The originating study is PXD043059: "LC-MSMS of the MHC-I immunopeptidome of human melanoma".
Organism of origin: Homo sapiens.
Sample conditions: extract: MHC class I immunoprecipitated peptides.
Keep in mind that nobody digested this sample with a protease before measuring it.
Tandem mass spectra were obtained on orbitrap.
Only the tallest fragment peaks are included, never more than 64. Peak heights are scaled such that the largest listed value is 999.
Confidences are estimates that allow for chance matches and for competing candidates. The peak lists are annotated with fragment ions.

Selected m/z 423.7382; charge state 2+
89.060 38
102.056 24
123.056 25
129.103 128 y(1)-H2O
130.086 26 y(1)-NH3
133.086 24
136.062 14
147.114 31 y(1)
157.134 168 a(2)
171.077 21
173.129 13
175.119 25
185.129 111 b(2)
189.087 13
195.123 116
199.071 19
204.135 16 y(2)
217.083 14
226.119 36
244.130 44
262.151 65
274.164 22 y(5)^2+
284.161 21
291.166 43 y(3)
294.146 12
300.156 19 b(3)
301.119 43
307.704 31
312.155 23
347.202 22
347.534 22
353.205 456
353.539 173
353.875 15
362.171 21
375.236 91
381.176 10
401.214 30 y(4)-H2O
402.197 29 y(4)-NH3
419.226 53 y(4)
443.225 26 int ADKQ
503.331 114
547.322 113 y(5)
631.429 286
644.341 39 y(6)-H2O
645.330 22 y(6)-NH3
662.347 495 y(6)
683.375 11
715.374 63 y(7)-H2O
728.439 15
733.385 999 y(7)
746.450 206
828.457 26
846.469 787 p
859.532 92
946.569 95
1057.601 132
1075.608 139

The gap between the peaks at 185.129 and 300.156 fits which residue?
That is a gap of 115.027, so it matches aspartate (D) (residue mass 115.027).

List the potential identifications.
1. IADKQSGK [very strong]

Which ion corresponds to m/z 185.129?
m/z 185.129 corresponds to b(2), i.e. the first 2 residues (IA), charge 1+.